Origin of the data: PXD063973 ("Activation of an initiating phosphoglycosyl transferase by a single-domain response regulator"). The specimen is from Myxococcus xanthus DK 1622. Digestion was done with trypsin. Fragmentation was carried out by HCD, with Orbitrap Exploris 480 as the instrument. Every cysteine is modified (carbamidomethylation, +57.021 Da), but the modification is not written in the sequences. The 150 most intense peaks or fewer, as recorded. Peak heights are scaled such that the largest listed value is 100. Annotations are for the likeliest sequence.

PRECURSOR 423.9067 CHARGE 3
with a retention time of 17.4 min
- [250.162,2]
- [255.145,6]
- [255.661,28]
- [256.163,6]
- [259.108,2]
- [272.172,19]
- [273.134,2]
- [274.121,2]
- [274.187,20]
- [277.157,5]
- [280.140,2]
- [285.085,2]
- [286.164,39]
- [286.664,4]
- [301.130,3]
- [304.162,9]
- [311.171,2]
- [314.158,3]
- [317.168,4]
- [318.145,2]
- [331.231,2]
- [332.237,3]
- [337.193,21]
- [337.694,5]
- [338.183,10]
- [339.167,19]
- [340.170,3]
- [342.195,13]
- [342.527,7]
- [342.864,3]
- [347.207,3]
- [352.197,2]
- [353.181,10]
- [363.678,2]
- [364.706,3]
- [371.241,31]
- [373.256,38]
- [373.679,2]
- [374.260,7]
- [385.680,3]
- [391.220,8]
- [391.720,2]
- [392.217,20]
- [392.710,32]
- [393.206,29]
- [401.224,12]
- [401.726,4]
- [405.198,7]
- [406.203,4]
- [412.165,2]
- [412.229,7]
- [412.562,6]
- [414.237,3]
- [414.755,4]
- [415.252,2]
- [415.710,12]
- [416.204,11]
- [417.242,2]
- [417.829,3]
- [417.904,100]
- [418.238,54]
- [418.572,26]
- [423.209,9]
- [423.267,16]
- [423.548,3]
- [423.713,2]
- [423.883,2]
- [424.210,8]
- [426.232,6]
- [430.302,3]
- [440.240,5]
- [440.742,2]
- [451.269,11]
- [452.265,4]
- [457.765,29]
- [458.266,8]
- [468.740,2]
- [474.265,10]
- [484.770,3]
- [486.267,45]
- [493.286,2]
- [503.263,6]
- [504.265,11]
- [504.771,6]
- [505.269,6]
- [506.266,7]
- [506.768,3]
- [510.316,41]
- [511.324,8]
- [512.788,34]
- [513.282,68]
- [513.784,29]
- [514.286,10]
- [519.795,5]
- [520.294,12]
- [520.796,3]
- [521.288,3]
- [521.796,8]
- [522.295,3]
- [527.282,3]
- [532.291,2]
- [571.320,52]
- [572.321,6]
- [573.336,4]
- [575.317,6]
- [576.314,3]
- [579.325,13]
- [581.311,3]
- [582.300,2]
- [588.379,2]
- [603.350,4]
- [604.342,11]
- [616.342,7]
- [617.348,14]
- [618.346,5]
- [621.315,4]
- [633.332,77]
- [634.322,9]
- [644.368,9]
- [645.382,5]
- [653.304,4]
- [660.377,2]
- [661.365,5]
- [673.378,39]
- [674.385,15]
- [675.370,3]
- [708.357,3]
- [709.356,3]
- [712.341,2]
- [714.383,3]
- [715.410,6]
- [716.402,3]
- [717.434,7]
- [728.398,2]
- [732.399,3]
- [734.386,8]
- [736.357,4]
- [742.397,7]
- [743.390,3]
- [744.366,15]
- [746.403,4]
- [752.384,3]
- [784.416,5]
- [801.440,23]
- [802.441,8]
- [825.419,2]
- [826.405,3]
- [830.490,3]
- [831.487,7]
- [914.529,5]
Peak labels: 417.904 precursor-H2O^3, 513.282 y8-NH3^2, 418.238 precursor-H2O^3 M+1, 510.316 y4, 673.378 y5, 373.256 y3, 392.710 y6-NH3^2, 457.765 y7^2, 513.784 y8-NH3^2 M+1, 255.661 y4^2, 418.572 precursor-H2O^3 M+2, 801.440 y6, 337.193 y5^2, 274.187 y2, 339.167 b3-NH3, 674.385 y5 M+1, 579.325 b5-H2O, 401.224 y6^2, 451.269 b4-H2O, 338.183 b3-H2O, 514.286 y8-NH3^2 M+2, 511.324 y4 M+1, 458.266 y7^2 M+1, 521.796 y8^2, 802.441 y6 M+1, 742.397 b6-H2O, 374.260 y3 M+1, 256.163 y4^2 M+1, 337.694 y5^2 M+1, 914.529 y7, 784.416 y6-NH3, 401.726 y6^2 M+1, 301.130 int YH, 340.170 b3-NH3 M+1, 522.295 y8^2 M+1, 493.286 y4-NH3, 273.134 int YH-CO
Sequences that fit:
- QVQLQYHVVR: 99%
Theoretical neutral mass: 1268.6990 Da
Mass error: -0.5 ppm
Matched intensity: 46%
Bond coverage: 7 of 9
Protein: Efflux transporter, HAE1 family, MFP subunit (MXAN_5031, Q1D2D7)
Species: Myxococcus xanthus
Order not fixed by the main ion series: Q1-V2, V9-R10
Apparently also in the isolation window: NTFDVPR (2+, m/z 424.72): 272.172 y2, 371.241 y3, 486.267 y4, 633.332 y5, 734.386 y6